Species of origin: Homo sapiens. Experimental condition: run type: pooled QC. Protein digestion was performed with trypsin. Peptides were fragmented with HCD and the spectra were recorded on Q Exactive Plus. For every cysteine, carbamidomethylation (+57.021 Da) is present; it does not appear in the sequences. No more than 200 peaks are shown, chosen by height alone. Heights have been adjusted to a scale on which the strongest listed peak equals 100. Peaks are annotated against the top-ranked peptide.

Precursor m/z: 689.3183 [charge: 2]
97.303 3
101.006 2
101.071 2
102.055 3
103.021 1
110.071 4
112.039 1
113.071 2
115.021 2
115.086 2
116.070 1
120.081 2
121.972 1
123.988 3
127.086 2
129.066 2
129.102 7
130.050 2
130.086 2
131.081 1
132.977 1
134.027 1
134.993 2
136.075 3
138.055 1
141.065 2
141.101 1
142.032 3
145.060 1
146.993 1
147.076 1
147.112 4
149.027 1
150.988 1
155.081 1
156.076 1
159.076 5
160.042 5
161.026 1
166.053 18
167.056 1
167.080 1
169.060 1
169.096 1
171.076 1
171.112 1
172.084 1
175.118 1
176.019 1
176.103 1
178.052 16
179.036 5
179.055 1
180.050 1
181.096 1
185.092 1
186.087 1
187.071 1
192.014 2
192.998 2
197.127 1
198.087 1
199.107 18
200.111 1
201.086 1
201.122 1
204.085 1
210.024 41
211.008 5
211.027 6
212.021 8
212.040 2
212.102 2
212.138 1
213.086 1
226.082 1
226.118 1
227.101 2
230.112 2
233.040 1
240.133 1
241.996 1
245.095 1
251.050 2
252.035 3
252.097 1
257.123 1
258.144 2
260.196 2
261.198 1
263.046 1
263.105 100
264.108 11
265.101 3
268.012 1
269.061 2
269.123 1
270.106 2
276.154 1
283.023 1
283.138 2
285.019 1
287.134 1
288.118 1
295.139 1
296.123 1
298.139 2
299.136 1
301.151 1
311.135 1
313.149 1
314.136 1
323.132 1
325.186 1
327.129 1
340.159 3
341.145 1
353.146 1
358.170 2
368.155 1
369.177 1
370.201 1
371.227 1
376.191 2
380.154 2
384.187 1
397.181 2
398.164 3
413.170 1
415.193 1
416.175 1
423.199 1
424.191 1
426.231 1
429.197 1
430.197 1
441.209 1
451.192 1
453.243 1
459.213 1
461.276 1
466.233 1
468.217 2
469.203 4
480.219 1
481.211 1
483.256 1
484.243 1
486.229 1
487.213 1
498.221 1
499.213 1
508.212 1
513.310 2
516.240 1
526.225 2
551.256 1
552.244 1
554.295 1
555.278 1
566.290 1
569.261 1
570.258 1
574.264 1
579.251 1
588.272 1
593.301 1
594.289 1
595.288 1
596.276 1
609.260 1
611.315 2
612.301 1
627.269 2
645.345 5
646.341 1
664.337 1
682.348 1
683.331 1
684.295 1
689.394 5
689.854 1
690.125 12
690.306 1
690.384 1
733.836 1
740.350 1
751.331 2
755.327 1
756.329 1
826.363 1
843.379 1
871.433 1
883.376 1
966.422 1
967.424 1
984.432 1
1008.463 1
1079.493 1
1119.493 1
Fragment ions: 166.053 y1 +M(ox), 263.105 y2 +P, 376.191 y3 +L, 159.076 b2 +GT, 288.118 b3 +E, 416.175 b5 +GA, 487.213 b6 +A, 199.107 y2-CH4SO, 245.095 y2-H2O, 588.272 y5-NH3, 141.065 b2-H2O, 270.106 b3-H2O, 327.129 b4-H2O, 398.164 b5-H2O, 469.203 b6-H2O, 526.225 b7-H2O, 627.269 b8-H2O, 684.295 b9-H2O, 755.327 b10-H2O, 984.432 b12-H2O, 131.081 a2, 212.102 internal AGT-H2O, 230.112 internal AGT, 257.123 internal GAQ, 283.138 internal AQT-H2O, 287.134 internal AGTG, 301.151 internal AQT, 358.170 internal TGAQ, 101.071 imm. Q, 102.055 imm. E, 167.056 y1 iso1, 200.111 y2-CH4SO iso1, 264.108 y2 iso1, 756.329 b10-H2O iso1
Candidate: GTEGAAGTGAQTLPM(ox)
Assignment confidence: fairly high, 85%
Runners-up: another sequence or form, very low, 15%
Modifications: oxidation on M15
Error: -1.6 ppm
Protein match: Serpin A12 (SERPINA12, Q8IW75)
Cleavage: one end was not made by the enzyme